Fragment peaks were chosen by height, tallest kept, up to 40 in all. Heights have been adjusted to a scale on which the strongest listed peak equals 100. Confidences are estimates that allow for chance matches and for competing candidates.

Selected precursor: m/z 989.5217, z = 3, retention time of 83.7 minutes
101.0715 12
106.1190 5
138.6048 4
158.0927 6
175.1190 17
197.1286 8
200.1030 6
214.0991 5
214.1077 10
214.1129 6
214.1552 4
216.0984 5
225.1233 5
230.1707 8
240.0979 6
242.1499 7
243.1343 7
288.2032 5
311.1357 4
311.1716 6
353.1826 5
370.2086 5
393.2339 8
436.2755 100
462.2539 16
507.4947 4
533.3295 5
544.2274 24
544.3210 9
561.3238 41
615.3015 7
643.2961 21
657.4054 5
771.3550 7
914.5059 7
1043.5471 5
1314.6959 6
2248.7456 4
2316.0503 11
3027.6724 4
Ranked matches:
1. [+229.1629]-YC[+47.9847]VQLSQIQAQISALEEQLQQIR - strong
PTMs: a TMT 6/10/11-plex tag on the N-terminus and trioxidation on C2
Elemental formula: C124[13C]4H213N34[15N]O43S
Share of listed intensity explained: 35%
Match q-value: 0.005
Protein match: Keratin, type I cytoskeletal 10 (KRT10, P13645)
Taxon: Homo sapiens
Fragment annotation: 101.0715 immonium Q, 158.0927 y1-17, 175.1190 y1, 230.1707 cleaved tag, 288.2032 y2, 370.2086 int(QIQ), 393.2339 b1, 544.2274 b2, 544.3210 y4, 615.3015 a3, 643.2961 b3, 657.4054 y5, 771.3550 b4, 914.5059 y7, 1043.5471 y8, 1314.6959 y11

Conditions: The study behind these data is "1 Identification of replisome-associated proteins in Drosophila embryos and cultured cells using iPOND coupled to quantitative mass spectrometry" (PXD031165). This sample is of Drosophila melanogaster origin. Sample conditions: material: whole embryos; time: 3-5 h after egg laying (post-MZT); extract: iPOND streptavidin pull-down of EdU-labelled nascent chromatin; multiplexed conditions: EdU pulse and thymidine chase replicates. Proteins were proteolysed with trypsin. Which fragmentation method? HCD.